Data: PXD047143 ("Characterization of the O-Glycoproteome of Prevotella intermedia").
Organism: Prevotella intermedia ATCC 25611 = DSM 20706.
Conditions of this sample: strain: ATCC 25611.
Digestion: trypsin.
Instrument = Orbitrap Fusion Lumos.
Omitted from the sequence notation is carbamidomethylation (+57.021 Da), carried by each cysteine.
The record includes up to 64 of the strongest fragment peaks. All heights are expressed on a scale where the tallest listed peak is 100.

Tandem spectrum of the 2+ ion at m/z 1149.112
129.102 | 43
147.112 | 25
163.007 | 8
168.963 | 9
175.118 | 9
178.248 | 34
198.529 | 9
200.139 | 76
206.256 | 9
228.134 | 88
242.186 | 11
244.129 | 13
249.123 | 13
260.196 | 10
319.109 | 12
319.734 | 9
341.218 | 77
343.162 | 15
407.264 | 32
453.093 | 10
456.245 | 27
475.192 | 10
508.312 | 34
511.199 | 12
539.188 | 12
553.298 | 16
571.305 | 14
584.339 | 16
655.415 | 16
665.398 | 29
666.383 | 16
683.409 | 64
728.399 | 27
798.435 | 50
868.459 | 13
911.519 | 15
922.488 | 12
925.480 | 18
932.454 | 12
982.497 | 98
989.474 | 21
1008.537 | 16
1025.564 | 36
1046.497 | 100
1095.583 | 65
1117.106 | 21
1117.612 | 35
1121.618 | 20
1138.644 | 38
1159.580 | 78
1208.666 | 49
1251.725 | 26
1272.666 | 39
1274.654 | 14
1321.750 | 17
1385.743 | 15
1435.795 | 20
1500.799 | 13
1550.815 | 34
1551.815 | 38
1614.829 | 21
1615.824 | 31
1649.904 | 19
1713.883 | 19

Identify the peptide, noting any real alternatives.
NLLDKVDNLIIGGGM[Oxidation]GYTFIK (prob. 0.99)

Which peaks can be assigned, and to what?
* 129.102 = y1-H2O
* 147.112 = y1
* 200.139 = a2
* 228.134 = b2
* 242.186 = y2-H2O
* 244.129 = DK internal
* 249.123 = TF internal
* 260.196 = y2
* 319.109 = GGGM[Oxidation] internal
* 341.218 = b3
* 343.162 = DNL internal
* 407.264 = y3
* 456.245 = b4
* 508.312 = y4
* 584.339 = b5
* 655.415 = a6
* 665.398 = b6-H2O
* 666.383 = b6-NH3
* 683.409 = b6
* 728.399 = y6
* 798.435 = b7
* 868.459 = y8-CH4SO
* 925.480 = y9-CH4SO
* 932.454 = y8
* 982.497 = y10-CH4SO
* 989.474 = y9
* 1008.537 = b9-NH3
* 1025.564 = b9
* 1046.497 = y10
* 1095.583 = y11-CH4SO
* 1117.106 = precursor-CH4SO++
* 1117.612 = precursor-CH4SO++ iso1
* 1121.618 = b10-NH3
* 1138.644 = b10
* 1159.580 = y11
* 1208.666 = y12-CH4SO
* 1251.725 = b11
* 1272.666 = y12
* 1321.750 = y13-CH4SO
* 1385.743 = y13
* 1435.795 = y14-CH4SO
* 1550.815 = y15-CH4SO
* 1551.815 = b15-H2O
* 1614.829 = y15
* 1615.824 = y15 iso1
* 1713.883 = y16

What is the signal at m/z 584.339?
Ion b5 is the peak at m/z 584.339: the first 5 residues (NLLDK), charge 1+.

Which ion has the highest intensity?
Peak at m/z 1046.497, assigned y10: the last 10 residues (GGGMGYTFIK), charge 1+.